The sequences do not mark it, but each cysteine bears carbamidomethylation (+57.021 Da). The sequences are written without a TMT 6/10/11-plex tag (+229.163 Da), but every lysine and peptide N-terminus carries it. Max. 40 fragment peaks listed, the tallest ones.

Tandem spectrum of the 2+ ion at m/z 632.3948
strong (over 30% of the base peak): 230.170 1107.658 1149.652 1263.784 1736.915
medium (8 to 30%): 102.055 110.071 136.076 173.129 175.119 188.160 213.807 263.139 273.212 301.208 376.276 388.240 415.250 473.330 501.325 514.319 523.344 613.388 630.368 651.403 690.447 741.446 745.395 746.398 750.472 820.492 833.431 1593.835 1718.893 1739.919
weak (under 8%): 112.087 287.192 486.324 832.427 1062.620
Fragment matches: 376.276 y1 +K; 523.344 y2 +F; 651.403 y3 +Q; 750.472 y4 +V; 287.192 b1 +G; 415.250 b2 +Q; 514.319 b3 +V; 613.388 b4 +V; 741.446 b5 +Q; 486.324 a3; 1263.784 p; 230.170 cleaved tag
Candidates, best first:
#1 GQVVQFK	very high, 99%
PTMs: only the fixed ones
Formula: C53[13C]8H100N12[15N]2O14
Explained intensity: 39%
Backbone bonds with an ion: 6 of 6
Protein match: Lipoamide acyltransferase component of branched-chain alpha-keto acid dehydrogenase complex, mitochondrial (DBT, P11182)
Protein's organism: Homo sapiens
Measured neutral mass: 1262.775 Da
Residues the ladder does not order: none

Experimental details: Sampled organism(s): Homo sapiens. Biopsies lysed in 8 M urea, homogenized, reduced/alkylated, trypsin digested, TMT-11plex labelled and pooled; offline reverse-phase fractionation (discovery cohort); TiO2 phosphopeptide enrichment; Easy nLC 1200 nanoflow LC on Q Exactive HF-X, HCD; MaxQuant search. Recorded for this sample: material: esophageal biopsy; multiplexed: Barrett's esophagus, paired adjacent normal and non-Barrett's control biopsies. The protease used was trypsin. The peptides were measured on Q Exactive HF-X. Fragments with a clear isotope pattern were recalculated as singly charged ions.